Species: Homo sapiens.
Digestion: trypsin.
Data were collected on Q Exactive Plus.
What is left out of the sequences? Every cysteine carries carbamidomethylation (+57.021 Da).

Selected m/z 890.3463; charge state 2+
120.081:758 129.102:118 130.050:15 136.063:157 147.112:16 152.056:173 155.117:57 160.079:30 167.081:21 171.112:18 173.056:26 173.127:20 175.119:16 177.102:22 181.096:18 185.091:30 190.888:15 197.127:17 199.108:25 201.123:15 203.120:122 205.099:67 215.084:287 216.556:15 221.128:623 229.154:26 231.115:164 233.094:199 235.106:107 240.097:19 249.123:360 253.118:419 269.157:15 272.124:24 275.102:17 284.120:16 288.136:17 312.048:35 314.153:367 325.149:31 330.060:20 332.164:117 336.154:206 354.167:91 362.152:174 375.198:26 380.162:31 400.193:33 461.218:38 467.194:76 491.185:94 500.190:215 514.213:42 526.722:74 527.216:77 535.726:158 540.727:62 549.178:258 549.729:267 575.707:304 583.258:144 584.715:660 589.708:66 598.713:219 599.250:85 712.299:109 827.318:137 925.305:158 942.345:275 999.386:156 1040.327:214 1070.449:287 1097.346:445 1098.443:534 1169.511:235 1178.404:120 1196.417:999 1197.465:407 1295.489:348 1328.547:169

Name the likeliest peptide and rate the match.
AGDRNS[Phospho]EDDGVVMTFS
Est. probability: 99%

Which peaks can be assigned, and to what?
b11 = 1196.417; imm(F) = 120.081; internal TF-CO = 221.128; b11-H3PO4 = 1098.443; b10 = 1097.346; y2 = 253.118; internal VMT-H2O = 314.153; internal TF = 249.123; b12 = 1295.489; internal MT-H2O = 215.084; b9-H3PO4 = 942.345; b11-H3PO4²⁺ = 549.729; b10²⁺ = 549.178; b11²⁺ = 598.713; b10-H3PO4²⁺ = 500.190; b9 = 1040.327; y3-H2O = 336.154; internal MT = 233.094; internal MTF-H2O = 362.152; b13-H3PO4 = 1328.547; internal VM = 231.115; b8 = 925.305; b6-H3PO4 = 583.258; b8-H3PO4 = 827.318; internal VM-CO = 203.120; b11-H2O = 1178.404; internal VMT = 332.164; b7-H3PO4 = 712.299; y2-H2O = 235.106; y3 = 354.167; y4-H2O = 467.194; internal MT-CO = 205.099; b11-H2O²⁺ = 589.708; b4 = 400.193; internal MTF = 380.162; internal GD = 173.056; internal DGV = 272.124